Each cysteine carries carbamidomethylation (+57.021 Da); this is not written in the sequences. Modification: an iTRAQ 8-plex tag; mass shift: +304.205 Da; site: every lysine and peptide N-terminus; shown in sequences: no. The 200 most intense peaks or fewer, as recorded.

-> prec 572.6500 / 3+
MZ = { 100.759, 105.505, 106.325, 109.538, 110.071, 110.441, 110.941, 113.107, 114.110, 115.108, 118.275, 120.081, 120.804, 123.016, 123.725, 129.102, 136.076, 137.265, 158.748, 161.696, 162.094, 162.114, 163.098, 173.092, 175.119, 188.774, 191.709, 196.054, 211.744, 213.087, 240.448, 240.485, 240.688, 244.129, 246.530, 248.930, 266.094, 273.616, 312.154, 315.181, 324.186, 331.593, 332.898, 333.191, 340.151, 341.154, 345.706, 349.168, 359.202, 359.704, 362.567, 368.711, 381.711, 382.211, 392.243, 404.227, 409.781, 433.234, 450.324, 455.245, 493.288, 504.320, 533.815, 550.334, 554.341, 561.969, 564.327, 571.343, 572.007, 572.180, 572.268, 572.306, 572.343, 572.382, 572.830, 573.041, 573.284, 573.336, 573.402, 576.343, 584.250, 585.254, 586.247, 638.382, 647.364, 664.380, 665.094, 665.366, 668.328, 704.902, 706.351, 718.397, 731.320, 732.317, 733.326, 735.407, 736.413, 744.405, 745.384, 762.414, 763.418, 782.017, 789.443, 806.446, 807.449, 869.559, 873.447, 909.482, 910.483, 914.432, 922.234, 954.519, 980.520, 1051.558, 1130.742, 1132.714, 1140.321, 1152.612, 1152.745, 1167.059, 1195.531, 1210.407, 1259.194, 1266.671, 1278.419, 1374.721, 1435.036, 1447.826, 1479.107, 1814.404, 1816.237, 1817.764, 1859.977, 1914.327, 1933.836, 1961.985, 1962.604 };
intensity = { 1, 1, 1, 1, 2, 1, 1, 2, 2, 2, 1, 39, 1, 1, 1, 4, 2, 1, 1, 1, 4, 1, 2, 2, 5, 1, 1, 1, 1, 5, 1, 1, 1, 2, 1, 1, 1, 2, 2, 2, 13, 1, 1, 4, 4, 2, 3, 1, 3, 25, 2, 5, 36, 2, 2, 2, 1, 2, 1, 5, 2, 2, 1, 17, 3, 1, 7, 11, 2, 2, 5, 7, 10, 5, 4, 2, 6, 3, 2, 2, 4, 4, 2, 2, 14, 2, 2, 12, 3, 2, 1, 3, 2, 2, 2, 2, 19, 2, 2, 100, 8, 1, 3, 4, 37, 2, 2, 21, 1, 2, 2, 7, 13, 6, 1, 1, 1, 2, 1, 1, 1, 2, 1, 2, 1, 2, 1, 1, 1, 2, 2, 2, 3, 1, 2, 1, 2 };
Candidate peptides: {"STATAAFPDYVLR": "confident"}
Modified residues: only the fixed ones | Formula: C71[13C]7H122N19[15N]O23 | Mass error: +4.9 ppm | Backbone bonds with an ion: 8 of 12 | Measured neutral mass: 1714.928 Da | Order not fixed by the main ion series: T4-A5, P8-D9, Y10-L12
Assignments: y1 at 175.119, y4 at 550.334, y6 at 762.414, y6++ at 381.711, y7 at 909.482, y7++ at 455.245, y8 at 980.520, y10 at 1152.612, b1 at 392.243, b2 at 493.288, b3 at 564.327, b5 at 736.413, b6 at 807.449, b7 at 954.519, y6-H2O at 744.405, y6-NH3 at 745.384, b4-H2O at 647.364, b5-H2O at 718.397, b6-H2O at 789.443, int(TA) at 173.092, int(PD) at 213.087, int(ATA) at 244.129, imm Y at 136.076, tag reporter at 113.107, tag reporter at 114.110, tag reporter at 115.108, y6++ iso1 at 382.211, y6 iso1 at 763.418, y7 iso1 at 910.483

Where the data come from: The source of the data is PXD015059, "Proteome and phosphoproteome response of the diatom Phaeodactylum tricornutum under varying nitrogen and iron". In terms of species, the sample is from Phaeodactylum tricornutum. Experimental condition: material: cells; fraction: fraction 4. Measurements were performed with LTQ Orbitrap Velos as the instrument.